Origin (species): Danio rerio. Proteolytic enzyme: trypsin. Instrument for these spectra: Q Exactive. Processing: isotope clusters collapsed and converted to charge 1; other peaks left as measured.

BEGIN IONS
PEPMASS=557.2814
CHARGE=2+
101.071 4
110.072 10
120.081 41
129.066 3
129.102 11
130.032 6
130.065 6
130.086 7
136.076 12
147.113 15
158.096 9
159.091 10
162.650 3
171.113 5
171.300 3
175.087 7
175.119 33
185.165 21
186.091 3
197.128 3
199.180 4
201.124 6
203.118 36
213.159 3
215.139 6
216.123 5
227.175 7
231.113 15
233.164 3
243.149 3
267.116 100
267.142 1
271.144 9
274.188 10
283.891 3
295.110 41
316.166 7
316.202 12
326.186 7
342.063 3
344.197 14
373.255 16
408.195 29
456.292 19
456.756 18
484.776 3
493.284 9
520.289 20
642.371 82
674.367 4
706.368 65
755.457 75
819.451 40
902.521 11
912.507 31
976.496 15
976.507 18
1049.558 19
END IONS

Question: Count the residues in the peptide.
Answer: Length: 8 residues.

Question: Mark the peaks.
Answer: y1 +R at 175.119; y2 +V at 274.188; y3 +V at 373.255; y4 +M(+15.99) at 520.289; y5 +W at 706.368; y6 +L at 819.451; b2 +M(+15.99)F at 295.110; b3 +L at 408.195; y4-CH4SO at 456.292; y5-CH4SO at 642.371; y6-CH4SO at 755.457; y7-CH4SO at 902.521; b2-CH4SO at 231.113; b3-CH4SO at 344.197; a2 at 267.116; imm(F) at 120.081; imm(W) at 159.091

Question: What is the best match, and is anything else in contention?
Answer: M(+15.99)FLWM(+15.99)VVR
Est. probability: 0.99

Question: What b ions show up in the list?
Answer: b2 and b3.

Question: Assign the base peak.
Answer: The signal at m/z 267.116 is annotated a2: the first 2 residues (MF), charge 1+, minus CO.